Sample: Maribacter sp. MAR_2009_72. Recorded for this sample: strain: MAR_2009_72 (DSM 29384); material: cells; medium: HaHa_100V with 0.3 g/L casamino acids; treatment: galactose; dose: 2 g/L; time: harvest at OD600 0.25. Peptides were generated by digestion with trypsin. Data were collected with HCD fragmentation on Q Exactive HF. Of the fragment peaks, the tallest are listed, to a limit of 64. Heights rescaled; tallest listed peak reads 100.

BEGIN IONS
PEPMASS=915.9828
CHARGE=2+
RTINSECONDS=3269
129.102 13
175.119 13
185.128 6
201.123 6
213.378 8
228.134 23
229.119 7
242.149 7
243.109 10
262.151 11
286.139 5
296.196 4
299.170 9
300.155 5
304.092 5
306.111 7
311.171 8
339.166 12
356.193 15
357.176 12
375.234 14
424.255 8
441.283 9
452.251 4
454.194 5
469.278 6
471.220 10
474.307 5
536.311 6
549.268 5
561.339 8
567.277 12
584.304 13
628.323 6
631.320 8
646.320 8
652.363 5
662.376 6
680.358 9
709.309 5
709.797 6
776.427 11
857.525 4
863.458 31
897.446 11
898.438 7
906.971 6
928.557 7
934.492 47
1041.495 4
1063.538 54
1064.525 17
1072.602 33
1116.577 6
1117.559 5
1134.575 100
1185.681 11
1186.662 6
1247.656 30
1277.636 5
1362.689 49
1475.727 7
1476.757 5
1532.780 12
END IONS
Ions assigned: y1 +R 175.119, y2 +S 262.151, y3 +I 375.234, y4 +V 474.307, y5 +S 561.339, y6 +T 662.376, y7 +N 776.427, y8 +S 863.458, y9 +A 934.492, y10 +E 1063.538, y11 +A 1134.575, y12 +I 1247.656, y13 +D 1362.689, y15 +GL 1532.780, b2 +LN 228.134, b3 +A 299.170, b4 +G 356.193, b5 +L 469.278, b6 +D 584.304, y11-H2O 1116.577, y11-NH3 1117.559, b4-NH3 339.166, b5-NH3 452.251, b6-NH3 567.277, b7-NH3 680.358, a5 441.283, p-H2O++ 906.971, int IA 185.128, int IS 201.123, int LD 229.119, int AGL 242.149, int NAG 243.109, int GLD 286.139, int DIA 300.155, int AGLD 357.176
Assignment: LNAGLDIAEASNTSVISR (firm)
Order not shown by the fragments: L1-N2